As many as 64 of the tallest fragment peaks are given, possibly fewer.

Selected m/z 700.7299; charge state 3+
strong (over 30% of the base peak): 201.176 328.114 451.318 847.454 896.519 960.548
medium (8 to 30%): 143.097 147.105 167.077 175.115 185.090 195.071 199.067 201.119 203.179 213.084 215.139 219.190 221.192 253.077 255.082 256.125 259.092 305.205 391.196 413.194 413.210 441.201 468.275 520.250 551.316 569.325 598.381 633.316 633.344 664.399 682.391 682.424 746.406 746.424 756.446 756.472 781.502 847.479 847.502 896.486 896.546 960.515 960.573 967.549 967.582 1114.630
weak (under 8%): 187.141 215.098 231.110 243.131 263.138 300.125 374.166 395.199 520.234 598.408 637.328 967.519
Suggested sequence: (itraq8)-YTIVDAFTESAFK(itraq8)
Confidence in the match: probable, 95%
Molecular formula: C84[13C]14H150N20[15N]2O28
Monoisotopic mass: 2099.1400 Da
Bonds covered: 8 of 12
Order not shown by the fragments: I3-D5, T8-E9, S10-A11
What each peak is: 451.318 = y1+; 468.275 = b1+; 551.316 = b2-H2O+; 569.325 = b2+; 598.381 = y2+; 664.399 = b3-H2O+; 756.446 = y4+; 896.519 = b5+; 967.549 = b6+; 1114.630 = b7+

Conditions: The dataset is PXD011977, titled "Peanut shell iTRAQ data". Source species: Arachis hypogaea. Sample conditions: run type: fraction series; material: shell; extract: high-pH reversed-phase peptide fraction; itraq channels: mixed treatment conditions. Proteolysis was carried out with trypsin. Acquisition instrument: TripleTOF 5600.